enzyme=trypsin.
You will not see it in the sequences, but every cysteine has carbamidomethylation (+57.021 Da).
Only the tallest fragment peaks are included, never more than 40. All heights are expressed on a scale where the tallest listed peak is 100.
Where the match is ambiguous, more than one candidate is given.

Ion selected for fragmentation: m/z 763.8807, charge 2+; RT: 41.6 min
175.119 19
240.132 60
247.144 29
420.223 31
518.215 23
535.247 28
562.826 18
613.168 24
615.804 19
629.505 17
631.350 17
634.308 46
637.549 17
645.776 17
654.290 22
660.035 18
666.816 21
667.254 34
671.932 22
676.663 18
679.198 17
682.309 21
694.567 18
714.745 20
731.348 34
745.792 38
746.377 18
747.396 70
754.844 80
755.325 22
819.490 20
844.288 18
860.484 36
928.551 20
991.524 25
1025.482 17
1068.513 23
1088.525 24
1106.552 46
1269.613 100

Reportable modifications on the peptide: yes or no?
Modifications to report: none.

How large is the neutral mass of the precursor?
It is 1525.747 Da, since (m/z − 1.00728) × 2 gives that value.

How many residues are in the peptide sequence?
Residues: 13.

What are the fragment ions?
175.119 -> y1 +R; 420.223 -> y4 +TSG; 535.247 -> y5 +D; 747.396 -> y7 +IV; 860.484 -> y8 +I; 991.524 -> y9 +M; 1106.552 -> y10 +D; 1269.613 -> y11 +Y; 240.132 -> b2-18

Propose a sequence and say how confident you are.
EKYDMIIVDTSGR
Certainty: 99%

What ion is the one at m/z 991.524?
Peak at m/z 991.524, assigned y9: the last 9 residues (MIIVDTSGR), charge 1+.